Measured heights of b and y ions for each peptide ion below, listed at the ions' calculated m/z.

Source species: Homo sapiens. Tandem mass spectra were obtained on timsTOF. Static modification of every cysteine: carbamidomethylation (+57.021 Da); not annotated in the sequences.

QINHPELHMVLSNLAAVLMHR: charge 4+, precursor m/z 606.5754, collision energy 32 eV
- 550.769 = 1000 (b9²⁺)
- 556.306 = 917 (y10²⁺)
- 556.302 = 902 (y4)
- 485.249 = 865 (b8²⁺)
- 797.445 = 759 (y7)
- 757.383 = 737 (b13²⁺)
- 655.371 = 684 (y5)
- 443.218 = 646 (y3)
- 796.432 = 602 (y14²⁺)
- 312.178 = 586 (y2)
- 700.361 = 564 (b12²⁺)
- 813.925 = 496 (b14²⁺)
- 600.303 = 489 (b10²⁺)
- 455.768 = 451 (y8²⁺)
- 726.408 = 444 (y6)
- 493.252 = 384 (b4)
- 832.431 = 376 (b7)
- 969.490 = 286 (b8)
- 849.443 = 233 (b15²⁺)
- 1224.688 = 233 (y11)
- 910.529 = 165 (y8)

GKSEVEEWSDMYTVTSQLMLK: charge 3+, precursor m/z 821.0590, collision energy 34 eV
- 820.460 = 1000 (y7)
- 821.359 = 891 (b14²⁺)
- 919.528 = 803 (y8)
- 1032.463 = 701 (b9)
- 945.431 = 671 (b8)
- 980.955 = 657 (y16²⁺)
- 721.301 = 621 (b12²⁺)
- 719.412 = 584 (y6)
- 574.249 = 577 (b10²⁺)
- 260.197 = 569 (y2)
- 871.883 = 562 (b15²⁺)
- 771.824 = 547 (b13²⁺)
- 1020.576 = 540 (y9)
- 632.380 = 525 (y5)
- 639.769 = 525 (b11²⁺)
- 1278.531 = 445 (b11)
- 630.309 = 431 (b6)
- 501.267 = 401 (b5)
- 504.321 = 365 (y4)
- 1542.642 = 336 (b13)
- 759.352 = 270 (b7)
- 1183.639 = 263 (y10)
- 1147.490 = 226 (b10)
- 1035.970 = 175 (b18²⁺)
- 1158.032 = 175 (b20²⁺)

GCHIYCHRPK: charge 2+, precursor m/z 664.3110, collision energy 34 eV
- 468.202 = 1000 (b4)
- 697.356 = 956 (y5)
- 355.118 = 911 (b3)
- 631.266 = 700 (b5)
- 973.504 = 700 (y7)
- 537.326 = 633 (y4)
- 791.296 = 589 (b6)
- 860.420 = 422 (y6)
- 928.355 = 211 (b7)
- 1084.456 = 100 (b8)

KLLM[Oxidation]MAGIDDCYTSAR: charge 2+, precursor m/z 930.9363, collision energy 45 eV
- 597.299 = 1000 (y5)
- 757.330 = 989 (y6)
- 1506.602 = 899 (y13)
- 333.188 = 843 (y3)
- 872.357 = 775 (y7)
- 989.516 = 686 (b9)
- 704.383 = 618 (b6)
- 633.346 = 551 (b5)
- 874.489 = 506 (b8)
- 1157.489 = 382 (y10)
- 987.384 = 360 (y8)
- 1100.468 = 281 (y9)

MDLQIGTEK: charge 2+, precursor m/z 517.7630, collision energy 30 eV
- 903.478 = 1000 (y8)
- 547.309 = 697 (y5)
- 675.367 = 676 (y6)
- 488.217 = 634 (b4)
- 788.451 = 599 (y7)
- 601.301 = 556 (b5)
- 247.075 = 345 (b2)
- 888.413 = 253 (b8)
- 434.225 = 183 (y4)

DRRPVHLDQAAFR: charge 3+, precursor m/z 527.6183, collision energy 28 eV
- 592.320 = 1000 (y5)
- 495.267 = 870 (b8²⁺)
- 703.868 = 730 (b12²⁺)
- 707.347 = 730 (y6)
- 630.334 = 591 (b11²⁺)
- 957.490 = 574 (y8)
- 820.431 = 469 (y7)
- 393.224 = 400 (y3)

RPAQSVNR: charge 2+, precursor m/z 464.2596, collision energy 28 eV
- 771.411 = 1000 (y7)
- 453.257 = 904 (b4)
- 325.198 = 769 (b3)
- 753.400 = 769 (b7)
- 674.358 = 711 (y6)
- 540.289 = 664 (b5)
- 603.321 = 385 (y5)

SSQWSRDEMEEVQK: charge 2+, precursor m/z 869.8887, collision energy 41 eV
- 503.282 = 1000 (y4)
- 732.342 = 753 (b6)
- 1107.452 = 708 (b9)
- 1365.538 = 686 (b11)
- 763.365 = 472 (y6)
- 976.412 = 416 (b8)
- 1236.495 = 225 (b10)

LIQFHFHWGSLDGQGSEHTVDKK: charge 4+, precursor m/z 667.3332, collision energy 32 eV
- 593.297 = 1000 (y11²⁺)
- 1000.506 = 491 (y9)
- 590.351 = 471 (y5)
- 727.410 = 464 (y6)
- 779.379 = 457 (y15²⁺)
- 970.458 = 457 (b17²⁺)
- 275.208 = 440 (y2)
- 500.757 = 393 (y9²⁺)
- 227.175 = 382 (b2)
- 627.314 = 372 (b10²⁺)
- 650.810 = 355 (y12²⁺)
- 741.370 = 345 (b12²⁺)
- 355.234 = 338 (b3)
- 707.352 = 331 (y13²⁺)
- 472.246 = 317 (y8²⁺)
- 583.798 = 276 (b9²⁺)
- 1038.987 = 276 (b18²⁺)
- 862.421 = 259 (b15²⁺)
- 1014.482 = 259 (y18²⁺)
- 364.208 = 256 (y6²⁺)
- 905.937 = 249 (b16²⁺)
- 1083.012 = 239 (y19²⁺)
- 1185.586 = 232 (y11)
- 940.948 = 218 (y17²⁺)
- 639.361 = 215 (b5)
- 769.881 = 215 (b13²⁺)
- 872.418 = 215 (y16²⁺)
- 1413.697 = 201 (y13)
- 923.489 = 184 (b7)
- 750.868 = 171 (y14²⁺)
- 1300.613 = 171 (y12)
- 856.452 = 164 (y7)
- 786.430 = 147 (b6)
- 502.302 = 143 (b4)
- 462.248 = 136 (b7²⁺)
- 390.235 = 116 (y3)
- 489.303 = 92 (y4)
- 943.484 = 34 (y8)
- 1156.546 = 31 (y20²⁺)

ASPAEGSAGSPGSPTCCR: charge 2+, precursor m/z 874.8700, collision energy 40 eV
- 513.230 = 1000 (b6)
- 600.262 = 888 (b7)
- 671.299 = 636 (b8)
- 934.387 = 539 (y8)
- 327.166 = 531 (b4)
- 780.313 = 518 (y6)
- 693.281 = 441 (y5)
- 912.406 = 399 (b11)
- 1293.531 = 364 (y13)
- 456.209 = 357 (b5)
- 815.353 = 329 (b10)
- 1056.459 = 210 (b13)
- 1236.510 = 154 (y12)
- 1422.574 = 140 (y14)
- 1078.440 = 133 (y10)